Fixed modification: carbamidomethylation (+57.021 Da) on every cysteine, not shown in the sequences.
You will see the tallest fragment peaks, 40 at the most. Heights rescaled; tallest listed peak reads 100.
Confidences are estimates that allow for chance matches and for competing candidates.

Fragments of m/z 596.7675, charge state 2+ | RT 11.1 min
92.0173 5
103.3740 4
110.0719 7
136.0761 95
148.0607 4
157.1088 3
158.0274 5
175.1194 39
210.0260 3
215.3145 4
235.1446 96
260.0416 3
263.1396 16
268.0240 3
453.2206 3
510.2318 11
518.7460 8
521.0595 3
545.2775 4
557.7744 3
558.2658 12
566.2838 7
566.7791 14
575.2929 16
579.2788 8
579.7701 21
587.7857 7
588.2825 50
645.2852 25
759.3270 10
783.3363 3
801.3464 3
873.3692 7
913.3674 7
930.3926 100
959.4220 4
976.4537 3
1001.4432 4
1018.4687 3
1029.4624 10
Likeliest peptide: YVGNNPRDEE, probability 99%
Modified residues: none
Monoisotopic mass: 1191.5156 Da
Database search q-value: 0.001
Precursor neutral mass: 1191.520 Da
Labelled peaks:
148.0607,y1
645.2852,y5
759.3270,y6
873.3692,y7
930.3926,y8
1029.4624,y9
263.1396,b2
913.3674,y8-NH3
235.1446,a2
136.0761,imm Y

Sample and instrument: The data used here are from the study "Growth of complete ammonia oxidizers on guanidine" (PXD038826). organism=Candidatus Nitrospira inopinata. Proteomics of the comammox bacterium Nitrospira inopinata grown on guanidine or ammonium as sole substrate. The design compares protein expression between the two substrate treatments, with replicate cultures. Digestion enzyme: trypsin. Fragmentation by HCD; spectra measured on Q Exactive HF.